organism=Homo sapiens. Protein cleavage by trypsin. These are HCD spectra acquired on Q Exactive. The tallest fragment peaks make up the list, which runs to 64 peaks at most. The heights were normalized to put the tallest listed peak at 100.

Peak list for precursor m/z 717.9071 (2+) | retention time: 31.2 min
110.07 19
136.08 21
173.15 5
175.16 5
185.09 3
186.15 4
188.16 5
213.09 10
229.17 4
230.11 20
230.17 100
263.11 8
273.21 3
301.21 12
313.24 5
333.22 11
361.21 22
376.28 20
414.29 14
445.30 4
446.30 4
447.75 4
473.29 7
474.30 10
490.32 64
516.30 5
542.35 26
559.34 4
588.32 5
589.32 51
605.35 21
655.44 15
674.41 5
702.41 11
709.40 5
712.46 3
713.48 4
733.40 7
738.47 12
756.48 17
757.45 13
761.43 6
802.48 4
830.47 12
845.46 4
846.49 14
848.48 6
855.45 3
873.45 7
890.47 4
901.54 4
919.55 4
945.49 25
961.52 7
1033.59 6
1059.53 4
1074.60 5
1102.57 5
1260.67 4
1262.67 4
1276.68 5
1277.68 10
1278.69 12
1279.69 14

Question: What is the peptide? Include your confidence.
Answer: (tmt)-MLDLQN(deam)NK(tmt) (99%)

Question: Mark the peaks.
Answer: 376.28 = y(1) | 490.32 = y(2) | 605.35 = y(3) | 733.40 = y(4) | 846.49 = y(5) | 961.52 = y(6) | 1074.60 = y(7) | 361.21 = b(1) | 474.30 = b(2) | 589.32 = b(3) | 702.41 = b(4) | 830.47 = b(5) | 945.49 = b(6) | 1059.53 = b(7) | 473.29 = y(2)-NH3 | 588.32 = y(3)-NH3 | 333.22 = a(1) | 446.30 = a(2) | 674.41 = a(4) | 802.48 = a(5) | 709.40 = precursor-NH3^2 | 230.17 = whole tag

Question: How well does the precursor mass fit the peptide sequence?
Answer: Taking 717.9050 as the calculated m/z, the error equals +3.0 ppm.

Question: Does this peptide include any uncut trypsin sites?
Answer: No site was missed.

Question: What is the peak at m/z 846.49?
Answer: Assignment for m/z 846.49: y(5), i.e. the last 5 residues (LQNNK), charge 1+.

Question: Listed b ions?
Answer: b1, b2, b3, b4, b5, b6 and b7.